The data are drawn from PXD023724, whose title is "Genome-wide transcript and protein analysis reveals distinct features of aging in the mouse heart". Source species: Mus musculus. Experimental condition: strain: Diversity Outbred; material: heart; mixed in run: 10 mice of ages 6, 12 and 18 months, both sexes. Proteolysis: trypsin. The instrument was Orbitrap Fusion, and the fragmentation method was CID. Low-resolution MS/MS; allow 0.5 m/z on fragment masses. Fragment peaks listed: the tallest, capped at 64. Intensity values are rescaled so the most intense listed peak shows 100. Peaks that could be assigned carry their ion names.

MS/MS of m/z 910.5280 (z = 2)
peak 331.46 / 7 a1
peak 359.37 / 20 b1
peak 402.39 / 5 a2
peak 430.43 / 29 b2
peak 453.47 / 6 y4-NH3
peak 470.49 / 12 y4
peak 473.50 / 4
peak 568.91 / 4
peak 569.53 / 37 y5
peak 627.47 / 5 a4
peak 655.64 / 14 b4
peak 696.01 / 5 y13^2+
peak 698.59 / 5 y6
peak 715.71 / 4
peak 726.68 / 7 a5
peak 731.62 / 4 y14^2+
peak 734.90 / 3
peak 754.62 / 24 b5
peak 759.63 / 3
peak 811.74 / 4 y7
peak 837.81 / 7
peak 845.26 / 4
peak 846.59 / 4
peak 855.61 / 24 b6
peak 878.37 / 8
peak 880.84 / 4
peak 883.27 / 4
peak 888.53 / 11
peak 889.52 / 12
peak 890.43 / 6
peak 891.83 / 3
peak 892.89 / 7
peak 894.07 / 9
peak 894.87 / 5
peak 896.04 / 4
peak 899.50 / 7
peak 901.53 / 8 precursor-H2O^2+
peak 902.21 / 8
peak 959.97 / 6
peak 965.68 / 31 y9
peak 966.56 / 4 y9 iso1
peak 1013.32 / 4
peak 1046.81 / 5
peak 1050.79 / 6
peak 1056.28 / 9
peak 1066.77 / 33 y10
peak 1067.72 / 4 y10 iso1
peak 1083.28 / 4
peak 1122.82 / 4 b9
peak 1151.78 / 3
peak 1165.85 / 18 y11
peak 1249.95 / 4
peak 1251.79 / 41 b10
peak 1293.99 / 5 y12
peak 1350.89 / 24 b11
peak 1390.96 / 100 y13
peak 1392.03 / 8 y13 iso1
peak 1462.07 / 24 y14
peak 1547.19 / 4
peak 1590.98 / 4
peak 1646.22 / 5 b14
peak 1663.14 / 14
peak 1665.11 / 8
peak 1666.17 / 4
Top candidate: (tmt)-EAPQVTGPIEVPVVR
Posterior probability: 99%
Modifications: a TMT 6/10/11-plex tag on the N-terminus | Chemical formula: C79[13C]4H139N20[15N]O24 | Theoretical neutral mass: 1819.0406 Da | Precursor error: +0.4 ppm | Cleavages seen: 11 of 14 | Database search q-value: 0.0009 | Peptide ends: one end was not made by the enzyme | Order not shown by the fragments: G7-P8, P12-V14